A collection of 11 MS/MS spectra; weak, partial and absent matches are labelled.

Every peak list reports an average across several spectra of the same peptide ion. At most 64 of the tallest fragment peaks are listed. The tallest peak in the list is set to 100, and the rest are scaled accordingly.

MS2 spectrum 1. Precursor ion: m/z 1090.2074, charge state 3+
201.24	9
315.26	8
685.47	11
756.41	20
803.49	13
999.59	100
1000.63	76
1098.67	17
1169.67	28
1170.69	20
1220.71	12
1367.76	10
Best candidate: LNIHGIVTVDSAM(+15.99)M(+15.99)LEEDVAVPVSSANEAPK, highly likely
Intensity explained: 94%
What each peak is: 315.26 [y3] | 756.41 [y15++] | 803.49 [y8] | 999.59 [y10] | 1000.63 [y10 iso1] | 1098.67 [y11] | 1169.67 [y12] | 1170.69 [y12 iso1] | 1220.71 [b12] | 1367.76 [b13 or y26++]

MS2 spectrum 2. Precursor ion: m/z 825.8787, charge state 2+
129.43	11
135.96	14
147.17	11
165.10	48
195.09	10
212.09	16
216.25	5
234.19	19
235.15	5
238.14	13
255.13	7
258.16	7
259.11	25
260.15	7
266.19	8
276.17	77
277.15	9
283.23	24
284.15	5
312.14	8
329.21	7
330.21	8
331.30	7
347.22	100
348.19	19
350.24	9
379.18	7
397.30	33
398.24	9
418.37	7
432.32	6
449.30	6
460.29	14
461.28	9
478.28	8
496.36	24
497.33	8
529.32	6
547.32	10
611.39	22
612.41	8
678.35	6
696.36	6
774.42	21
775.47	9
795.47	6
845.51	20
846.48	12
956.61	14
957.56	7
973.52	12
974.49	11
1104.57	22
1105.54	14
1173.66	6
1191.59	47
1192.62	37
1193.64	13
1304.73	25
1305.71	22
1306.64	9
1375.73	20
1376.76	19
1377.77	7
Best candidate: M(+15.99)QALSMQAYDVYSK, almost certain
Intensity explained: 68%
What each peak is: 147.17 [y1] | 216.25 [y2-H2O] | 234.19 [y2] | 258.16 [b2-H2O] | 259.11 [b2-NH3] | 276.17 [b2] | 329.21 [b3-H2O] | 330.21 [b3-NH3] | 347.22 [b3] | 379.18 [y3-H2O] | 397.30 [y3] | 398.24 [y3 iso1] | 432.32 [a4] | 460.29 [b4] | 496.36 [y4] | 497.33 [y4 iso1] | 529.32 [b5-H2O] | 547.32 [b5] | 611.39 [y5] | 612.41 [y5 iso1] | 678.35 [b6] | 774.42 [y6] | 775.47 [y6 iso1] | 845.51 [y7] | 846.48 [y7 iso1] | 973.52 [y8] | 1104.57 [y9] | 1105.54 [y9 iso1] | 1173.66 [y10-H2O] | 1191.59 [y10] | 1192.62 [y10 iso1] | 1304.73 [y11] | 1305.71 [y11 iso1] | 1375.73 [y12] | 1376.76 [y12 iso1]

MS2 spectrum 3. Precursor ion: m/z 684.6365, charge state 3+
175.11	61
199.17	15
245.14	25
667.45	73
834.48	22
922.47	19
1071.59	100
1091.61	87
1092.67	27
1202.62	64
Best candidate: NFEEAMQMGSETYHHLK, about even
What each peak is: 199.17 [y3++] | 245.14 [b2-NH3] | 1071.59 [y9] | 1202.62 [y10]

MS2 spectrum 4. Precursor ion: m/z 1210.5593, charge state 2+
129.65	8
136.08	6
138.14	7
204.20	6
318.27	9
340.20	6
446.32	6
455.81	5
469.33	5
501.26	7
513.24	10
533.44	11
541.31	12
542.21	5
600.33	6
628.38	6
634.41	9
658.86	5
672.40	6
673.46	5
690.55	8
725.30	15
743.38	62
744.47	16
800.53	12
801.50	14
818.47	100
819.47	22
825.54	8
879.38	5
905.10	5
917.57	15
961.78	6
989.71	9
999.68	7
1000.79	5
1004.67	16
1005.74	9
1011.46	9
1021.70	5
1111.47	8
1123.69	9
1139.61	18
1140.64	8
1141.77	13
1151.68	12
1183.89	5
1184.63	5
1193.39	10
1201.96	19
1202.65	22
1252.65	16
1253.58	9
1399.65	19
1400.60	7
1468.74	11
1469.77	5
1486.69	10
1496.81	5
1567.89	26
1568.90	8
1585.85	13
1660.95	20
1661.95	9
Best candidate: QYEHSDPGNQLFSVPSTSQGNK, highly likely
Intensity explained: 64%
What each peak is: 136.08 [imm(Y)] | 318.27 [y3] | 446.32 [y4] | 533.44 [y5] | 541.31 [b4-NH3] | 542.21 [b4-NH3 iso1] | 628.38 [b5-NH3] | 634.41 [y6] | 743.38 [b6-NH3] | 744.47 [b6-NH3 iso1] | 800.53 [y8-H2O] | 801.50 [y8-NH3] | 818.47 [y8] | 819.47 [y8 iso1] | 917.57 [y9] | 1004.67 [y10] | 1005.74 [y10 iso1] | 1011.46 [b9-NH3] | 1139.61 [b10-NH3] | 1140.64 [b10-NH3 iso1] | 1151.68 [y11] | 1201.96 [p-H2O++] | 1252.65 [b11-NH3] | 1253.58 [b11-NH3 iso1] | 1399.65 [b12-NH3] | 1400.60 [b12-NH3 iso1] | 1486.69 [b13-NH3] | 1585.85 [b14-NH3] | 1660.95 [y16] | 1661.95 [y16 iso1]

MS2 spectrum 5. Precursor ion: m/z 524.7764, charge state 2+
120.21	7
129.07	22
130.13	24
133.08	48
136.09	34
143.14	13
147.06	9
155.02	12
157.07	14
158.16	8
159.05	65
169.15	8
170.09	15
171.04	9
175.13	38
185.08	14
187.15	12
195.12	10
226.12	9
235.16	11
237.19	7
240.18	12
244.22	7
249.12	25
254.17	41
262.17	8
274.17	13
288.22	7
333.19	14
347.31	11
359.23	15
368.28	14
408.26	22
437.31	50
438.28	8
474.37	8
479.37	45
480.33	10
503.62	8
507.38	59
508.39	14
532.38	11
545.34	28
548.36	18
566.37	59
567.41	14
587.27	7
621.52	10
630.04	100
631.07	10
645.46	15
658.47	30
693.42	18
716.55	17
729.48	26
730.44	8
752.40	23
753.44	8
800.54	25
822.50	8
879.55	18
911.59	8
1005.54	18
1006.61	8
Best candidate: M(+15.99)TAALADALR, highly likely
Intensity explained: 18%
What each peak is: 120.21 [a1] | 157.07 [y1-H2O] | 175.13 [y1] | 249.12 [b2] | 288.22 [y2] | 359.23 [y3] | 474.37 [y4] | 545.34 [y5] | 658.47 [y6] | 729.48 [y7] | 730.44 [y7 iso1] | 800.54 [y8]

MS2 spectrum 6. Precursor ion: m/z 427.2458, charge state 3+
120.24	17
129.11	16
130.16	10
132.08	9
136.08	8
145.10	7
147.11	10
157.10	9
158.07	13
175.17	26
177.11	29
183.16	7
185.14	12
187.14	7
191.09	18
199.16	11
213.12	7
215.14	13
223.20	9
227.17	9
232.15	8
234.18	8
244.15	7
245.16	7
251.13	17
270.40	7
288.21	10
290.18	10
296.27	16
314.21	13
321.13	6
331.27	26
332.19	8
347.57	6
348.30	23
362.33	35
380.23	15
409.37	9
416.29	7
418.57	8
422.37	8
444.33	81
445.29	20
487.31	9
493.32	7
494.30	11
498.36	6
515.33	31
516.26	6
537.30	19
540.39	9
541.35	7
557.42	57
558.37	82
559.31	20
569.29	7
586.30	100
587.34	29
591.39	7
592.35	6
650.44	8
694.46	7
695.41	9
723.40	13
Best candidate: RASEAAHLIVGR, almost certain
Intensity explained: 51%
What each peak is: 129.11 [a1] | 157.10 [y1-H2O] | 158.07 [b3++ or y1-NH3] | 175.17 [y1] | 215.14 [y2-NH3] | 232.15 [y2] | 314.21 [y3-NH3] | 331.27 [y3] | 362.33 [b7++] | 416.29 [a4] | 444.33 [y4] | 445.29 [y4 iso1] | 487.31 [a5] | 498.36 [b5-NH3] | 515.33 [b5] | 516.26 [b5 iso1] | 540.39 [y5-NH3] | 557.42 [y5] | 569.29 [b6-NH3] | 586.30 [b6] | 587.34 [b6 iso1] | 694.46 [y6] | 723.40 [b7]

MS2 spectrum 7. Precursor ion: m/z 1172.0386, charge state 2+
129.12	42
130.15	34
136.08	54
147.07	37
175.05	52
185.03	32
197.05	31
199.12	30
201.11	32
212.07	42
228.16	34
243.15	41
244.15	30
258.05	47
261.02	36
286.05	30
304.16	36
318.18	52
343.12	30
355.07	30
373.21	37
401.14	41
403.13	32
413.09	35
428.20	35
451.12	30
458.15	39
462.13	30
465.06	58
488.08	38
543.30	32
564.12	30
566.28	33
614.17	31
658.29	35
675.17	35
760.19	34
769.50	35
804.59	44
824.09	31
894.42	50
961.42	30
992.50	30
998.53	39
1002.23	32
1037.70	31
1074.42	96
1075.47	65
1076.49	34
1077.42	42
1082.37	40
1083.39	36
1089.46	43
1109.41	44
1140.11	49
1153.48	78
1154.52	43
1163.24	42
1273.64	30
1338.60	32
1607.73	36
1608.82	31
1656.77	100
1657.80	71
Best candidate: LM(+15.99)GM(+15.99)VQGQEAIAGMGDLM(+15.99)DSLK, highly likely
Intensity explained: 25%
What each peak is: 129.12 [y1-H2O] | 147.07 [y1] | 243.15 [b2-H2O or y2-NH3] | 261.02 [b2] | 318.18 [b3] | 462.13 [y4] | 465.06 [b4] | 564.12 [b5] | 675.17 [b6-NH3] | 894.42 [y8] | 1077.42 [b10] | 1082.37 [y10] | 1153.48 [y11] | 1154.52 [y11 iso1] | 1163.24 [p-H2O++]

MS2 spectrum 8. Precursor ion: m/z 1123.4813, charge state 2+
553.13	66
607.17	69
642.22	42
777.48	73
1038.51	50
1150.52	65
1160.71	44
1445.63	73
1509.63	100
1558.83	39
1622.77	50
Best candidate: NQYFALDEDDEEAAEM(+15.99)ALR, highly likely
Intensity explained: 63%
What each peak is: 553.13 [b4] | 607.17 [b5-NH3] | 777.48 [y7] | 1150.52 [y10] | 1509.63 [y13] | 1622.77 [y14]

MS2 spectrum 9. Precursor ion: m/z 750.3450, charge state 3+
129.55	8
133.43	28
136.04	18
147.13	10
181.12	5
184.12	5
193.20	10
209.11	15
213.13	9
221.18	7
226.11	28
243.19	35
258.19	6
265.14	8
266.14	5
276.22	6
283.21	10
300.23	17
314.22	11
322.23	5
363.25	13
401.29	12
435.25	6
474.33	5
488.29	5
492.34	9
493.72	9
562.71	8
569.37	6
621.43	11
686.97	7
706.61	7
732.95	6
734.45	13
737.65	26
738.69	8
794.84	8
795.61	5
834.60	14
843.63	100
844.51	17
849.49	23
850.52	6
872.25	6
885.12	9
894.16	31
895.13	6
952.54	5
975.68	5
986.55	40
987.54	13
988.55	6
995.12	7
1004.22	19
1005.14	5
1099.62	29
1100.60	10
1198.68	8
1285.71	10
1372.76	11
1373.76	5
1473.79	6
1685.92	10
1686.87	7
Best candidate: NQGYTPDTSSVLHDIEESEK, almost certain
Intensity explained: 73%
What each peak is: 136.04 [imm(Y)] | 147.13 [y1] | 226.11 [b2-NH3] | 243.19 [b2] | 258.19 [y2-H2O] | 276.22 [y2] | 283.21 [b3-NH3] | 300.23 [b3] | 363.25 [y3] | 435.25 [a4] | 474.33 [y4-H2O] | 492.34 [y4] | 493.72 [y8++] | 562.71 [y15+++] | 621.43 [y5] | 686.97 [y12++] | 734.45 [y6] | 737.65 [y13++] | 794.84 [y14++] | 834.60 [y15-H2O++] | 843.63 [y15++] | 849.49 [y7] | 850.52 [y7 iso1] | 885.12 [y16-H2O++] | 894.16 [y16++] | 975.68 [y17++] | 986.55 [y8] | 995.12 [y18-H2O++] | 1004.22 [y18++] | 1099.62 [y9] | 1100.60 [y9 iso1] | 1198.68 [y10] | 1285.71 [y11] | 1372.76 [y12] | 1373.76 [y12 iso1] | 1473.79 [y13] | 1685.92 [y15] | 1686.87 [y15 iso1]

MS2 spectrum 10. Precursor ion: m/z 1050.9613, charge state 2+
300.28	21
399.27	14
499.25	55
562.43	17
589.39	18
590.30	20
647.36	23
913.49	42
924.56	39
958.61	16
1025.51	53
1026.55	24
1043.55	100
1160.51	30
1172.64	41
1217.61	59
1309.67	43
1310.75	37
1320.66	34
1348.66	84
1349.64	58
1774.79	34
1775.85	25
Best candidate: QAMGQFEHFTGMPVDDYK, about even
What each peak is: 499.25 [b5-NH3] | 589.39 [b10++] | 924.56 [y8] | 1025.51 [y9] | 1026.55 [y9 iso1] | 1160.51 [b10-NH3] | 1172.64 [y10] | 1217.61 [b11-NH3] | 1309.67 [y11] | 1310.75 [y11 iso1] | 1348.66 [b12-NH3] | 1349.64 [b12-NH3 iso1] | 1774.79 [b16-NH3] | 1775.85 [b16-NH3 iso1]

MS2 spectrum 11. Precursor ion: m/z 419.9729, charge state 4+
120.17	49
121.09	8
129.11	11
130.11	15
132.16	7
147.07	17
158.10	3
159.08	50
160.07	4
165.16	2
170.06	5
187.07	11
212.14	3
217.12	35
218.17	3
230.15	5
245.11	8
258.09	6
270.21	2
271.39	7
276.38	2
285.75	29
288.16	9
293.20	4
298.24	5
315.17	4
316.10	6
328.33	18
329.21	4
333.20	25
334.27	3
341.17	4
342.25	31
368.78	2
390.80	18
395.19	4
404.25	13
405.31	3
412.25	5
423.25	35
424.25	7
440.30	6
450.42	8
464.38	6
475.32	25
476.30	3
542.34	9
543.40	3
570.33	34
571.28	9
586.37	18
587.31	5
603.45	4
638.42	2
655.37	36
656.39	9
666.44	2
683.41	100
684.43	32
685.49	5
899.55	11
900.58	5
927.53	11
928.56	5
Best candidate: REHFLPFFQAAWK, almost certain
Intensity explained: 74%
What each peak is: 120.17 [imm(F)] | 129.11 [a1 or y1-H2O] | 130.11 [y1-NH3] | 147.07 [y1] | 159.08 [imm(W)] | 212.14 [b3++] | 285.75 [b4++] | 333.20 [y2] | 342.25 [b5++] | 390.80 [b6++] | 395.19 [a3] | 404.25 [y3] | 423.25 [b3] | 424.25 [b3 iso1] | 464.38 [b7++] | 475.32 [y4] | 476.30 [y4 iso1] | 542.34 [a4] | 570.33 [b4] | 571.28 [b4 iso1] | 586.37 [y5-NH3] | 587.31 [y5-NH3 iso1] | 603.45 [y5] | 655.37 [a5] | 666.44 [b5-NH3] | 683.41 [b5] | 684.43 [b5 iso1] | 899.55 [a7] | 927.53 [b7] | 928.56 [b7 iso1]

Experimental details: Biological source: Zea mays. Spectra were acquired by HCD fragmentation. Expect fragment mass errors of up to 0.5 m/z.